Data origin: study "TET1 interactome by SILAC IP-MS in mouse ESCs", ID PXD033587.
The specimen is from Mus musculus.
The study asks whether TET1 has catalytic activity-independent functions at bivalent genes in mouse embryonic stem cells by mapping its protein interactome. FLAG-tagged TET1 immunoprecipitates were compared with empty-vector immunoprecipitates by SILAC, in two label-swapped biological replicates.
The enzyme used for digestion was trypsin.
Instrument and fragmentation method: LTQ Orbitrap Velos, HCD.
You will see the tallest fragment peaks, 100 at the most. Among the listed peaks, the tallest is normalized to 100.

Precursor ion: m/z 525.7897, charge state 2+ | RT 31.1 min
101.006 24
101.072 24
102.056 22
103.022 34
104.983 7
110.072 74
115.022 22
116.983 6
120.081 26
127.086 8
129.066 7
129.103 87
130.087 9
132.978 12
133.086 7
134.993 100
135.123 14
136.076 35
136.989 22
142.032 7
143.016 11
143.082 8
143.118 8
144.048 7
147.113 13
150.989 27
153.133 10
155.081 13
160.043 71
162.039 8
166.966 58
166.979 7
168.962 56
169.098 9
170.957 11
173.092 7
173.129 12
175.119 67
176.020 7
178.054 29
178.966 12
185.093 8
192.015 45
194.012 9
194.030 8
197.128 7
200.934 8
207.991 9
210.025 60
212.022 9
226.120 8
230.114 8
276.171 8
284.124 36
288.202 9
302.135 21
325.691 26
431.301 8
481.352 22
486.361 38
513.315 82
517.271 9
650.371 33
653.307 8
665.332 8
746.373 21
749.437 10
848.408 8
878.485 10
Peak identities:
imm Q 101.07
imm E 102.06
imm H 110.07
b2-H2O 155.08
b2 173.09
y1 175.12
b3-H2O 284.12
b3 302.14
y5^2+ 325.69
y4 513.32
parent-NH3^2+ 517.27
y5 650.37
y6 749.44
y7 878.49
Peptide: ATEVHPLQR
Conf.: firm, 98%
Molecular formula: C45H75N15O14; Theoretical neutral mass: 1049.5618 Da; Precursor mass error: +2.9 ppm; Intensity explained: 28%; Precursor neutral mass: 1049.565 Da